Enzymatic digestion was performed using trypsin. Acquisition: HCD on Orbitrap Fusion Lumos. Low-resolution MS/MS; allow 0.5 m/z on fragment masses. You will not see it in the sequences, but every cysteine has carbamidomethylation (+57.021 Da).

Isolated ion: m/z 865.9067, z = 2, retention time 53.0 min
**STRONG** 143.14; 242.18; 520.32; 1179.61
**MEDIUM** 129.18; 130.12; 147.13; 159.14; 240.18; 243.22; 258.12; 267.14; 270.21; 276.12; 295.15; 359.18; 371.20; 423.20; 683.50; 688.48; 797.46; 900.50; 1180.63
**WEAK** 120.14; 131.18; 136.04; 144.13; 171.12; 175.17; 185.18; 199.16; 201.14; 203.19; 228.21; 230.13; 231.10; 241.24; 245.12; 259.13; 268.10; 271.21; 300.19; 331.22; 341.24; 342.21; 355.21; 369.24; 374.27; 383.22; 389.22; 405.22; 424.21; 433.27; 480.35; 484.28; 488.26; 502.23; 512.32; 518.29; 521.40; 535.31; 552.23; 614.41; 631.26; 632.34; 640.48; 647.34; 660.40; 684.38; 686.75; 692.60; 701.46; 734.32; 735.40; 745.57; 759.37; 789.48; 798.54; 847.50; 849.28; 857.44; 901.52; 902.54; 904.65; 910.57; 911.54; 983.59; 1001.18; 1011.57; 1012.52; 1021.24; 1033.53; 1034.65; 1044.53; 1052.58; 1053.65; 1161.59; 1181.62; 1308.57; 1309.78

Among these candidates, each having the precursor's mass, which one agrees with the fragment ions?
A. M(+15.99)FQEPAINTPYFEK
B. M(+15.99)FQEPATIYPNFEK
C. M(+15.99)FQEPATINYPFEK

Answer: C
The matched b and y ions number 9 for A, 10 for B and 12 for C.

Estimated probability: 99%
Annotated peaks: y1 +K at 147.13; y2 +E at 276.12; y4 +PF at 520.32; y5 +Y at 683.50; y6 +N at 797.46; y7 +I at 910.57; y8 +T at 1011.57; y10 +PA at 1179.61; b2 +M(+15.99)F at 295.15; b4 +QE at 552.23; b11 at 1308.57; y1-H2O at 129.18; y10-H2O at 1161.59; b4-NH3 at 535.31; b5-H2O at 631.26; a2 at 267.14; b3-H2O or y3-H2O at 405.22; b3 or y3 at 423.20; Imm-F at 120.14; Imm-Y at 136.04; y4 isotope at 521.40; y5 isotope at 684.38; y6 isotope at 798.54; y10 isotope at 1180.63